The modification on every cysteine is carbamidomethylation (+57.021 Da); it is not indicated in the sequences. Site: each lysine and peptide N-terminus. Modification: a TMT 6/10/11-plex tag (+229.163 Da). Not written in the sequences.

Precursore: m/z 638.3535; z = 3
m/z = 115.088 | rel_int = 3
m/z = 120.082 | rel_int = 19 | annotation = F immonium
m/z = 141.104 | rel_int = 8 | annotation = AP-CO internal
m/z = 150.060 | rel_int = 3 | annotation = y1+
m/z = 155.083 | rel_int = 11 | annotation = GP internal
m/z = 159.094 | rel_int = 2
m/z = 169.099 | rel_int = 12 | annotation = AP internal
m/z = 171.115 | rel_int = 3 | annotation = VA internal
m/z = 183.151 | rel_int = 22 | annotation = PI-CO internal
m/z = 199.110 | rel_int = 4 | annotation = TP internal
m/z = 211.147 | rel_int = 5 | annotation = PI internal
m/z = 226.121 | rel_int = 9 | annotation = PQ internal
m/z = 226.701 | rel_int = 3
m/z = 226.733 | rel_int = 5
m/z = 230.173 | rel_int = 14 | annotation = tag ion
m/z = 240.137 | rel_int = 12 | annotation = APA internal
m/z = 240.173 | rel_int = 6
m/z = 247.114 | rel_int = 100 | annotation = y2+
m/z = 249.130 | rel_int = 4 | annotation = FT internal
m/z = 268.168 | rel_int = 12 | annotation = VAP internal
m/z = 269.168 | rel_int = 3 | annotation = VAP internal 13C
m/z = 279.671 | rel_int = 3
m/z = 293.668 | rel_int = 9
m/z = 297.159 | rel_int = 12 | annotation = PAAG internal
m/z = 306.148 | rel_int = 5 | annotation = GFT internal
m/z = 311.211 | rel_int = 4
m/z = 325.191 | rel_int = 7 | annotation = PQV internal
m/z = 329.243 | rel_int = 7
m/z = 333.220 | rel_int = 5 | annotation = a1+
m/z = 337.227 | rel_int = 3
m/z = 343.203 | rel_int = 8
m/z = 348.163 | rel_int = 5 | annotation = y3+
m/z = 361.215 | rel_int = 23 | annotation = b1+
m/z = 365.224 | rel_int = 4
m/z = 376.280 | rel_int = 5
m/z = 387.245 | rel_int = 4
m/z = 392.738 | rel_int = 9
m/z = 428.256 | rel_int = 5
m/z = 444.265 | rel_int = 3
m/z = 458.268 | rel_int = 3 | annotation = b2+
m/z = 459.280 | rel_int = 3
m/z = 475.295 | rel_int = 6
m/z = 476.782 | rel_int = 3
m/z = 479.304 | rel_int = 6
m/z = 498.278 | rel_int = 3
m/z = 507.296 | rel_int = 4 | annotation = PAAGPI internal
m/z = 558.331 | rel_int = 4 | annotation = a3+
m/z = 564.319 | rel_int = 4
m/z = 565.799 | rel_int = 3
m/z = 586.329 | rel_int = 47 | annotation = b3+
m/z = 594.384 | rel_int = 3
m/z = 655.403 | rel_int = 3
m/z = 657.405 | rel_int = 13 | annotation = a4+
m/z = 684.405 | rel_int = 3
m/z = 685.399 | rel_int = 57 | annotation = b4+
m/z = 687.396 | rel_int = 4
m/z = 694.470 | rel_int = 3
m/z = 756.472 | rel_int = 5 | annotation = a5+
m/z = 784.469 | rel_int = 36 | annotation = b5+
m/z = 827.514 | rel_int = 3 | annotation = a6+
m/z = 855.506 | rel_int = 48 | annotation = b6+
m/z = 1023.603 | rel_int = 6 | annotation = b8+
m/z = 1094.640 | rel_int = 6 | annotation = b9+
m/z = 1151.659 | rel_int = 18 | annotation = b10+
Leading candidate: MPQVVAPAAGPIGFTPM
Match confidence: 99%
Modified residues: only the fixed ones
Formula: C85[13C]4H142N19[15N]O22S2
Theoretical neutral mass: 1912.0154 Da
Mass error: +12.2 ppm
Backbone bonds with an ion: 12 of 16
Neutral mass: 1912.039 Da
Peptide ends: one end was not made by the enzyme
Order taken from the database: P7-A8, P11-F14

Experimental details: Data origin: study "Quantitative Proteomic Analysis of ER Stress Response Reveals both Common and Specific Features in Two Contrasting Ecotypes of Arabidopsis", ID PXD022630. The sample was taken from Arabidopsis thaliana. Proteolytic enzyme: trypsin. Recorded with HCD fragmentation (instrument: Q Exactive).